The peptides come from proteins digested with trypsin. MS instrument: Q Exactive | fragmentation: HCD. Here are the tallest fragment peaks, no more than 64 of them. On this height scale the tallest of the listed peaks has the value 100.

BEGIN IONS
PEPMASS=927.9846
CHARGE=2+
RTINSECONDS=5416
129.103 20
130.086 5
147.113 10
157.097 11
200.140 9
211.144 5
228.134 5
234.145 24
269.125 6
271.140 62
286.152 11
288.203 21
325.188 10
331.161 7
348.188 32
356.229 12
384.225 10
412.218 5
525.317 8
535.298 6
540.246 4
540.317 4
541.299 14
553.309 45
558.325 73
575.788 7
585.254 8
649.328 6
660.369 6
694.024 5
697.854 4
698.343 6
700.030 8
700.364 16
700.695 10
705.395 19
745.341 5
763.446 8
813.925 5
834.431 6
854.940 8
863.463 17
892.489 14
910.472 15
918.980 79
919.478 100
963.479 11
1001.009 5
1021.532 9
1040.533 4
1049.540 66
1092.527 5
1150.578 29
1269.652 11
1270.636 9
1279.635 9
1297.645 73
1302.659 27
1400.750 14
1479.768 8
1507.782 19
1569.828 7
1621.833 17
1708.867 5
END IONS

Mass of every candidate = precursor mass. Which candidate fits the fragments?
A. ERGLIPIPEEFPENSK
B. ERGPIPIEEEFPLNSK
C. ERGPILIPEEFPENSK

The answer is B. Matched b and y ions stand at 11 for A, 25 for B and 12 for C.

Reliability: 0.99
Ions assigned: 129.103 y1-H2O, 130.086 y1-NH3, 147.113 y1, 200.140 int LN-CO, 211.144 int PI, 228.134 int LN, 234.145 y2, 269.125 b2-NH3, 286.152 b2, 325.188 int PLN, 331.161 y3-NH3, 348.188 y3, 412.218 int PLNS, 525.317 a5, 535.298 b5-H2O, 540.317 y5-H2O, 541.299 y5-NH3, 553.309 b5, 558.325 y5, 575.788 b10++, 649.328 b11++, 697.854 b12++, 705.395 y6, 745.341 int PIEEEF, 763.446 b7, 834.431 y7, 854.940 b15++, 863.463 y15++, 892.489 b8, 918.980 p-H2O++, 919.478 p-NH3++, 963.479 y8, 1021.532 b9, 1092.527 y9, 1150.578 b10, 1269.652 a11, 1279.635 b11-H2O, 1297.645 b11, 1302.659 y11, 1507.782 b13, 1569.828 y14, 1621.833 b14, 1708.867 b15